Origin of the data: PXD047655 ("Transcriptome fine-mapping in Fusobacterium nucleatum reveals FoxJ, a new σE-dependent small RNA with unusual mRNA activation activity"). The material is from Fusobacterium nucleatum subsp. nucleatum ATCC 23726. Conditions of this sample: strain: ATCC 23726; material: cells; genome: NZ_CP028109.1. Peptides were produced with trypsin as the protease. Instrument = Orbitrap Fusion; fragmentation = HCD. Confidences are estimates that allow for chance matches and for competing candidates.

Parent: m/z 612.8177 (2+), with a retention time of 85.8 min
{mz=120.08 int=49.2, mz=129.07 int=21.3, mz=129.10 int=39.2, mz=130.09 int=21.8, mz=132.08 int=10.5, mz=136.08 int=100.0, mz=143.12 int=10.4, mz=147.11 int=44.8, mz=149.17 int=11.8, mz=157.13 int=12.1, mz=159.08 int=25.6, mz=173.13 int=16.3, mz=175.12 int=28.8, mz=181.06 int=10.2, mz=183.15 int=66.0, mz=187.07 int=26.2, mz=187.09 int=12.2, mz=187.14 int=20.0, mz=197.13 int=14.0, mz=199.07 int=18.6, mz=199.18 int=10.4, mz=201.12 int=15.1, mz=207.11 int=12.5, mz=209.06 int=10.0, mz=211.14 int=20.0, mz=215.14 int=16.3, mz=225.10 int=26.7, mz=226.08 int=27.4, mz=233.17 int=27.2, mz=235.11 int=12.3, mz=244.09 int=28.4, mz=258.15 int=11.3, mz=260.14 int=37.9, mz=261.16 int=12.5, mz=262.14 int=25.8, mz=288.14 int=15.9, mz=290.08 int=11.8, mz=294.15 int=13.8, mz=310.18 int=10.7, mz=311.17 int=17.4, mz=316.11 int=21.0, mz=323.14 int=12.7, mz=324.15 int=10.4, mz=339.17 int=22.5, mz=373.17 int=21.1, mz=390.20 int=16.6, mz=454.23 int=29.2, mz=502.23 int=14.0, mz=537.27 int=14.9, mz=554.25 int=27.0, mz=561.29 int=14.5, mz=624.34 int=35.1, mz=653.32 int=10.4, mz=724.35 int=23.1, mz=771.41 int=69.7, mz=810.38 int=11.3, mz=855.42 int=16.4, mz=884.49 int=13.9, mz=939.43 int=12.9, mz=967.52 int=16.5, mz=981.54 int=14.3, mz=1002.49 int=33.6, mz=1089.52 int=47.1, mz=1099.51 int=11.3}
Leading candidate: ENPIFGIGSYK (0.99)
Modified residues: none
Intensity explained: 35%
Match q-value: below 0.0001
Species: Fusobacterium nucleatum
Residues the ladder does not order: E1-N2, G6-I7, G8-S9
Annotation:
imm F: 120.08
y1-H2O: 129.10
y1-NH3: 130.09
imm Y: 136.08
y1: 147.11
b2-H2O: 226.08
b2: 244.09
internal IGS: 258.15
y2: 310.18
b3-H2O: 323.14
b4: 454.23
y6: 624.34
b7: 771.41
y8: 884.49
y9: 981.54